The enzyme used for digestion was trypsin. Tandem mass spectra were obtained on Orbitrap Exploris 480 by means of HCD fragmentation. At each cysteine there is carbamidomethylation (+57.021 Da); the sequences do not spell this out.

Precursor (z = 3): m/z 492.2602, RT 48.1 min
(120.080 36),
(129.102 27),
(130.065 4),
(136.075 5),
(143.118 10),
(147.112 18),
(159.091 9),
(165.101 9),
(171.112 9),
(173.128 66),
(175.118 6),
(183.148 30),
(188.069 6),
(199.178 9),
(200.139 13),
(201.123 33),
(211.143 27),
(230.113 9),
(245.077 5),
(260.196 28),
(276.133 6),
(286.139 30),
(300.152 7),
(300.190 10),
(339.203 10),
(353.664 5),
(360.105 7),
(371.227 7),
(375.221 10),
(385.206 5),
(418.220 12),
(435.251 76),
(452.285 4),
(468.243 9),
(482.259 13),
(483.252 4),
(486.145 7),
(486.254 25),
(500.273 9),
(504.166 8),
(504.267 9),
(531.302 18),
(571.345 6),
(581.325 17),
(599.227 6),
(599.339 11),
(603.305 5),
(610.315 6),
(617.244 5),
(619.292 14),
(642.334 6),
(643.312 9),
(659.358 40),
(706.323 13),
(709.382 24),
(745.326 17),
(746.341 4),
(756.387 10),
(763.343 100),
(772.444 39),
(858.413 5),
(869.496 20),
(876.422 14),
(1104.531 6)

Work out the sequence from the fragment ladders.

Neutral precursor mass: 1473.759 Da, from m/z 492.2602 at charge 3+.

y ladder (C-terminus first), start = water + proton (19.018):
y1 147.112: +128.094 = K
y2 260.196: +113.084 = L/I
y3 375.221: +115.025 = D
y4 504.267: +129.046 = E
y5 619.292: +115.025 = D
y6 706.323: +87.031 = S
y7 763.343: +57.020 = G
y8 876.422: +113.079 = L/I
y10 1104.531: +228.109 = tentatively D + L/I, or E + V, or M + P, order unknown
Step from the final y ion to the whole peptide (MH+): 370.24 = residues left unassigned

The b ions, taken from the N-terminus, build up from a proton (1.007):
b2 201.123: +200.116 = tentatively L/I + S, or T + V, order unknown
b3 300.190: +99.067 = V
b4 371.227: +71.037 = A
b5 486.254: +115.027 = D
b6 599.339: +113.085 = L/I

Reading, N- to C-terminus: [200.116 Da]VADLLGSDEDLK (unresolved stretches are given as masses). L = Leu or Ile.

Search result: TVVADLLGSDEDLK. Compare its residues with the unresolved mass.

200.116: TV, 200.116 by calculation
The peptide's calculated mass is 1473.756 Da.

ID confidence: 99%
Ions assigned: 129.102 [y1-H2O]; 143.118 [int VA-CO]; 147.112 [y1]; 171.112 [int VA]; 173.128 [a2]; 201.123 [b2]; 245.077 [int DE]; 260.196 [y2]; 286.139 [int VAD]; 300.152 [int ADL]; 300.190 [b3]; 353.664 [y6++]; 360.105 [int DED]; 371.227 [b4]; 375.221 [y3]; 385.206 [int VVAD]; 468.243 [b5-H2O]; 486.254 [b5]; 504.267 [y4]; 571.345 [a6]; 581.325 [b6-H2O]; 599.339 [b6]; 619.292 [y5]; 706.323 [y6]; 745.326 [y7-H2O]; 763.343 [y7]; 858.413 [y8-H2O]; 876.422 [y8]; 1104.531 [y10]